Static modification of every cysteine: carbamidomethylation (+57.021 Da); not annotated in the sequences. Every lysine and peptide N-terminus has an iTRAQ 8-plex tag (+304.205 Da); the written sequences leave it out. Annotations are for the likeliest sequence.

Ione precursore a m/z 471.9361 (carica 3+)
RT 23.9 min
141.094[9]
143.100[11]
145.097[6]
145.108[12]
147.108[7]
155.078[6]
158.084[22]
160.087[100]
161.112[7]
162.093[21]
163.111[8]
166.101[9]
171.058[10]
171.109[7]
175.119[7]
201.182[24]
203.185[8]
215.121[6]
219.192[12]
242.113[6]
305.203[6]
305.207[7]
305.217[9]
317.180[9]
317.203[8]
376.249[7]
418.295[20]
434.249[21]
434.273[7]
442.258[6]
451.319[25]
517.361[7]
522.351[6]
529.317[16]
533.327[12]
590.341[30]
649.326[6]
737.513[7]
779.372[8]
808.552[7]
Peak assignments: 175.119: y1; 529.317: y5; 418.295: b1; 533.327: b2; 590.341: b3
ID: IDGPPTPGSLR
Confidence in the match: confident, 98%
Molecular formula: C55[13C]7H104N17[15N]O19 | Intensity explained: 16% | Cleavages seen: 5 of 10 | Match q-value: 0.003 | Organism: Mus musculus | Neutral mass: 1412.786 Da | Residues whose order the peaks leave open: P4-T6, P7-L10

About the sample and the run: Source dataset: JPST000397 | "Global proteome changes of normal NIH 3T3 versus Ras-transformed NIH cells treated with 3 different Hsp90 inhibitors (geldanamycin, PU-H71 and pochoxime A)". The sample was obtained from Mus musculus. Sample details: material: cultured fibroblast cells; time: 24 h treatment; medium: DMEM with 10% fetal bovine serum; mixed in run: normal NIH-3T3 and Ras-transformed NIH-3T3 cells treated with vehicle (DMSO), geldanamycin, PU-H71 or pochoxime A. Cleaved with trypsin. Instrument used: TripleTOF 5600.